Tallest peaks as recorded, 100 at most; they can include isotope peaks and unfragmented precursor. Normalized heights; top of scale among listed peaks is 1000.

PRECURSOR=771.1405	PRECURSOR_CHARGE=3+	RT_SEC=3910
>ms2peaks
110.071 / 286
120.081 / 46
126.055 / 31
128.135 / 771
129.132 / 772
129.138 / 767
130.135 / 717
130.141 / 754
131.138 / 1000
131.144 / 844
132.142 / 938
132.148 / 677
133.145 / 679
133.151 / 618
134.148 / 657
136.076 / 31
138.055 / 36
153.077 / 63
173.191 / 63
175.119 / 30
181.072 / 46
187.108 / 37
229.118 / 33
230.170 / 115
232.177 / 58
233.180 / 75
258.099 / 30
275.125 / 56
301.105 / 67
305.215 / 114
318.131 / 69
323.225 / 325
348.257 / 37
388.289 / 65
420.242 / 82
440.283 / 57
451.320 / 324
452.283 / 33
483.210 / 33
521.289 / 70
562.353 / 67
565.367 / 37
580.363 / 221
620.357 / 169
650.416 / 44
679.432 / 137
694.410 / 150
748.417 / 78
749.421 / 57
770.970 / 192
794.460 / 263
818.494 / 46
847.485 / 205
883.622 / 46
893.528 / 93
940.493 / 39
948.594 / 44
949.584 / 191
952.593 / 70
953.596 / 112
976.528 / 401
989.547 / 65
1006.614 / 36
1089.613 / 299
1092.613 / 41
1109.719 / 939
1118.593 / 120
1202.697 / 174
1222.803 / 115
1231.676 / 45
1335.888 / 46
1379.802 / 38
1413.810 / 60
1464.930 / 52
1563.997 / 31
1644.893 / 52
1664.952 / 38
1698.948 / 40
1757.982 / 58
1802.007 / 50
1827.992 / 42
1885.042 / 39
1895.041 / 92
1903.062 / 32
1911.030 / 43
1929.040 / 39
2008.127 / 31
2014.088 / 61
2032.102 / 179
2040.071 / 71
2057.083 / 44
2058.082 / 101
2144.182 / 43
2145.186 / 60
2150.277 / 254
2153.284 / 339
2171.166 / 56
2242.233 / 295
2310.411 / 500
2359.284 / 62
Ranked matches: {"[TMTpro]-DTVQVELIPEK[TMTpro]K[TMTpro]": "99%"}
Molecular formula: C86[13C]21H182N18[15N]6O30
Monoisotopic mass: 2310.3980 Da
Mass error: +0.7 ppm
Explained intensity: 66%
Bonds covered: 10 of 11
Measured neutral mass: 2310.400 Da
Order not shown by the fragments: P9-E10
Annotation:
| m/z | ion |
|---|---|
| 131.138 | tag reporter |
| 1109.719 | y4 |
| 132.142 | tag reporter |
| 131.144 | tag reporter |
| 129.132 | tag reporter |
| 128.135 | tag reporter |
| 129.138 | tag reporter |
| 130.141 | tag reporter |
| 130.135 | tag reporter |
| 133.145 | tag reporter |
| 132.148 | tag reporter |
| 134.148 | tag reporter |
| 133.151 | tag reporter |
| 976.528 | b6 |
| 451.320 | y1 |
| 1089.613 | b7 |
| 847.485 | b5 |
| 1202.697 | b8 |
| 620.357 | b3 |
| 1222.803 | y5 |
| 305.215 | cleaved tag |
| 420.242 | b1 |
| 748.417 | b4 |
| 521.289 | b2 |
| 749.421 | b4 isotope |
| 1464.930 | y7 |
| 883.622 | y2 |
| 1335.888 | y6 |
| 1563.997 | y8 |

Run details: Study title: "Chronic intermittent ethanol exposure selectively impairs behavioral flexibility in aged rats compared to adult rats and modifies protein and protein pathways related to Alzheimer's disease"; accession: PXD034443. organism=Rattus norvegicus. Young adult (8 weeks) and aged (70 weeks) rats received ethanol or water by gavage every other day ten times, then were tested for spatial memory and behavioral flexibility. Hippocampal proteomes and phosphoproteomes were compared between ethanol- and water-treated rats within each age group using TMTpro multiplexing, with one plex per age group fractionated into many runs. Sample details: material: hippocampus; time: aged (70 weeks old at start); tmt mix: ethanol gavage and water gavage rats; fraction: 3. The protease used was trypsin. Instrument of acquisition: Q Exactive HF.